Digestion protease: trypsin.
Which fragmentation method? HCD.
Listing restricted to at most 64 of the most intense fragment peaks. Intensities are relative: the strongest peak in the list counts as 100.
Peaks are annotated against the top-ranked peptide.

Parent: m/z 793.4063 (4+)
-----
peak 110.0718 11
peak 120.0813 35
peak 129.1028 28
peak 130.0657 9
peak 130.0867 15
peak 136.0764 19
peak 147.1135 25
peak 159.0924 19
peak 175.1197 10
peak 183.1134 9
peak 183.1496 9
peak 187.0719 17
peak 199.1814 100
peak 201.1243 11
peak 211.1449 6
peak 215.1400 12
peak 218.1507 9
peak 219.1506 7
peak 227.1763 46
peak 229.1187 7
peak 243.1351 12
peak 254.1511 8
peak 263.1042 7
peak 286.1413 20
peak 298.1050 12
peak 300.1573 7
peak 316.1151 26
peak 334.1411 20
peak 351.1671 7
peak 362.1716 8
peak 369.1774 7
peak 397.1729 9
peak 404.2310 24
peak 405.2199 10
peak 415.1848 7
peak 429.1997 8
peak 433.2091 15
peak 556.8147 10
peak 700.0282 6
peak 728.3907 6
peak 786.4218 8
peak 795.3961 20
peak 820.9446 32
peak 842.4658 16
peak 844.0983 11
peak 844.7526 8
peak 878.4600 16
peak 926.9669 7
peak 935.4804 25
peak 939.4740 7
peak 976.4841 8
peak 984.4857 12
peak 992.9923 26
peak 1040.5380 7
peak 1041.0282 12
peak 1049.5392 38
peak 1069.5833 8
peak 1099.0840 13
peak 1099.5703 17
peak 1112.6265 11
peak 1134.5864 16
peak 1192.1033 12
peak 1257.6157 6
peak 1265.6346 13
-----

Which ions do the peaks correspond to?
{"147.11": "y1 +K", "218.15": "y2 +A", "404.23": "y3 +W", "786.42": "y7", "1112.63": "y10 +AVR", "556.81": "y10^2", "728.39": "y13^2 +DLD", "820.94": "y15^2 +GK", "878.46": "y16^2 +N[+0.9840]", "935.48": "y17^2 +N", "992.99": "y18^2 +D", "1049.54": "y19^2 +L", "700.03": "y19^3", "1099.08": "y20^2 +V", "1134.59": "y21^2 +A", "1192.10": "y22^2 +D", "1265.63": "y23^2 +F", "844.10": "y23^3", "227.18": "b2 +IL", "129.10": "y1-H2O", "130.09": "y1-NH3", "201.12": "y2-NH3", "926.97": "y17-NH3^2", "984.49": "y18-NH3^2", "1040.54": "y19-H2O^2", "1041.03": "y19-NH3^2", "199.18": "a2", "187.07": "int. EG", "215.14": "int. LE-CO", "229.12": "int. EV", "243.14": "int. LE", "263.10": "int. FD", "286.14": "int. GEV", "298.11": "int. EGE-H2O", "300.16": "int. LEG", "316.12": "int. EGE", "334.14": "int. FDA", "362.17": "int. VFD", "415.18": "int. EGEV", "429.20": "int. LEGE", "433.21": "int. GEVF", "120.08": "Imm-F", "159.09": "Imm-W"}

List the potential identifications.
ILEGEVFDAVLDNN[+0.9840]GKDLDAVRPVADWAK (confident)

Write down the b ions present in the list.
b2.

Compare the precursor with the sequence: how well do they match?
Theoretical m/z = 793.4056, thus error = +0.9 ppm.